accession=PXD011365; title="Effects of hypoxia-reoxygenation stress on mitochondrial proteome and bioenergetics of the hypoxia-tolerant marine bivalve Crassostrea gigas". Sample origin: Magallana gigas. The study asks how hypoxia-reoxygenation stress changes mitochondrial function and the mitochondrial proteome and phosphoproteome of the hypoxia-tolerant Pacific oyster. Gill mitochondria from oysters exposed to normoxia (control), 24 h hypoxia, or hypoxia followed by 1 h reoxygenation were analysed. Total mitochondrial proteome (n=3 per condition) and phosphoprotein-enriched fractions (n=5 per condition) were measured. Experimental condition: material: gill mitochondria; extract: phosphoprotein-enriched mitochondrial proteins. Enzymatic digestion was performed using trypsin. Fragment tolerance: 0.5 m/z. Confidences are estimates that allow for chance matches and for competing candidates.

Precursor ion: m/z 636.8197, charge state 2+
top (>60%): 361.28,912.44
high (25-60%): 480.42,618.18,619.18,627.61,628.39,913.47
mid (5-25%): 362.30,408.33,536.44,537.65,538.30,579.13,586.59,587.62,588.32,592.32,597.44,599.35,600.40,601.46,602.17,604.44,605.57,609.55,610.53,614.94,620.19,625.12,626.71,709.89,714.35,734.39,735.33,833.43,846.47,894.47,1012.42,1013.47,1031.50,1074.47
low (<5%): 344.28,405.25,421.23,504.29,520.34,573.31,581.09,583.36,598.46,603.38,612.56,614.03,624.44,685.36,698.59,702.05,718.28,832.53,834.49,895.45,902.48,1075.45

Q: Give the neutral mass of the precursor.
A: In daltons, 1271.625, from (m/z − 1.00728) × 2.

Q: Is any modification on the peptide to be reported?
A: No, there is none to report.

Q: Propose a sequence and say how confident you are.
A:
#1 VVDGPSNKDWR	high, 99%

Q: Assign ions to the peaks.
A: y2 361.28, y4 604.44, y5 718.28, y7 902.48, y8(2+) 480.42, y9 1074.47, y10(2+) 587.62, b9 912.44, y2-NH3 344.28, b9-H2O 894.47, prec-H2O(2+) 627.61, y2 iso1 362.30, b9 iso1 913.47, y9 iso1 1075.45